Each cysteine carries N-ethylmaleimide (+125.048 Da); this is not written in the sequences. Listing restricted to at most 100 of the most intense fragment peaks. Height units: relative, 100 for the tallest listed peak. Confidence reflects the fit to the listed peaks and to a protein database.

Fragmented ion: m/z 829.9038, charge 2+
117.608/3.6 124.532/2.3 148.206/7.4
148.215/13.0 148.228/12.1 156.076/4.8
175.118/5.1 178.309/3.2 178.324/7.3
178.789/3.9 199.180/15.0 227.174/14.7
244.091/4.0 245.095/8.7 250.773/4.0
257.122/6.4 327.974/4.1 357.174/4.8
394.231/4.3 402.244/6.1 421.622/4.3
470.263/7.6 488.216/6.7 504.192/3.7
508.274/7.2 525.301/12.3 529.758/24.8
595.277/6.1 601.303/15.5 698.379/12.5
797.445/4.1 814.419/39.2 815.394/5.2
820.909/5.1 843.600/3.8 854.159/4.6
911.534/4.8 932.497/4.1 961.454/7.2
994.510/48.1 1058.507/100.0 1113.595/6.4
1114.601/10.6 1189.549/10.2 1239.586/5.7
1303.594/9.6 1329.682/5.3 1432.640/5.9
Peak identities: 175.118: y1+ | 402.244: y3+ | 814.419: y6+ | 961.454: y7+ | 1058.507: y8+ | 529.758: y8++ | 1189.549: y9+ | 595.277: y9++ | 1303.594: y10+ | 1432.640: y11+ | 227.174: b2+ | 470.263: b4+ | 601.303: b5+ | 994.510: y8-CH4SO+ | 1239.586: y10-CH4SO+ | 199.180: a2+ | 820.909: prec-H2O++ | 244.091: int EN | 245.095: int PM[Oxidation] | 357.174: int LEN | 488.216: int LENM
Best match: LLENMPM[Oxidation]PWEQVR
Conf.: 99%
Theoretical neutral mass: 1657.7956 Da | Matched intensity: 68% | Bonds covered: 8 of 12 | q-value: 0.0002 | Neutral mass: 1657.793 Da | Order taken from the database: P8-E10, Q11-V12

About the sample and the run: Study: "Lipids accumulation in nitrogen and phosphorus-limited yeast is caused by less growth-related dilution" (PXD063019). The study's record names Yarrowia lipolytica and Rhodotorula toruloides. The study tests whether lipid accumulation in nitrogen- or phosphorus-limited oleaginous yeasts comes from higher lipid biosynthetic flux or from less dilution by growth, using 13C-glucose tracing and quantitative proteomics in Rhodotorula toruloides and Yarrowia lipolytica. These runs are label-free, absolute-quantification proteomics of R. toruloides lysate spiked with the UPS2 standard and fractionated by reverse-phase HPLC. Recorded for this sample: strain: IFO0880; material: cells; method: label-free data-dependent acquisition, Orbitrap Fusion Lumos. Digest: trypsin. Fragmented by HCD.